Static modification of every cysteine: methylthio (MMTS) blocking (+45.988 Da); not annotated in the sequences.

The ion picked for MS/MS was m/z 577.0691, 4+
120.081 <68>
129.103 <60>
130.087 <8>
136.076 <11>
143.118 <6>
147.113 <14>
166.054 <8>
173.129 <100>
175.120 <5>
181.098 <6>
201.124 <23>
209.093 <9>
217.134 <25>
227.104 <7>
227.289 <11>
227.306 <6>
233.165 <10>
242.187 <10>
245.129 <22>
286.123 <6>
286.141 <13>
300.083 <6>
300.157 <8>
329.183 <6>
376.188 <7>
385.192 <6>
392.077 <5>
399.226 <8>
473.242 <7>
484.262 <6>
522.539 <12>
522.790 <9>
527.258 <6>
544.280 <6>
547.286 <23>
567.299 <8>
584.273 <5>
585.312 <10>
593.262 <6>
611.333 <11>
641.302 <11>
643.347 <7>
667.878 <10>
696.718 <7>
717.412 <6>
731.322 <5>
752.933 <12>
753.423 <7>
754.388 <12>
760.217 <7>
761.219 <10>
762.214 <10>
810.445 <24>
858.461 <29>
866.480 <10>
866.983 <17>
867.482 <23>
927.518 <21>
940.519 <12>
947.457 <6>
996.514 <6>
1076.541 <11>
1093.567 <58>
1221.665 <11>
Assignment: SIQPFLDAVIKPEILNHQDK
Probability correct: 0.99
Modifications: none; Precursor mass error: -0.2 ppm; Matched intensity: 72%
Annotation: immonium F at 120.08 | y1-H2O+ at 129.10 | y1-NH3+ at 130.09 | y1+ at 147.11 | a2+ at 173.13 | b2+ at 201.12 | int PE-H2O at 209.09 | int PF-CO at 217.13 | int PE at 227.10 | int IK at 242.19 | int PF at 245.13 | int DAV at 286.14 | int LDA at 300.16 | b3+ at 329.18 | int FLD at 376.19 | int LDAV at 399.23 | int PFLD at 473.24 | y4+ at 527.26 | int PFLDA at 544.28 | y9++ at 547.29 | y10++ at 611.33 | y5+ at 641.30 | int PFLDAV at 643.35 | y11++ at 667.88 | y12++ at 717.41 | y13++ at 752.93 | y6+ at 754.39 | y14++ at 810.45 | y15++ at 866.98 | y15++ M+1 at 867.48 | y16++ at 940.52 | y8+ at 996.51 | y9-NH3+ at 1076.54 | y9+ at 1093.57 | y10+ at 1221.67

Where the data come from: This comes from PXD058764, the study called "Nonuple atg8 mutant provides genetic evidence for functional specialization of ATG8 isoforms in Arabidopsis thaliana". The biological source of the sample is Arabidopsis thaliana. Conditions of this sample: strain: Col-0; material: seedlings, 7-day-old; extract: streptavidin pull-down of biotinylated proteins, on-bead trypsin digest. Proteins were subjected to digestion with trypsin. Note that the data were acquired on Orbitrap Exploris 480 with HCD fragmentation.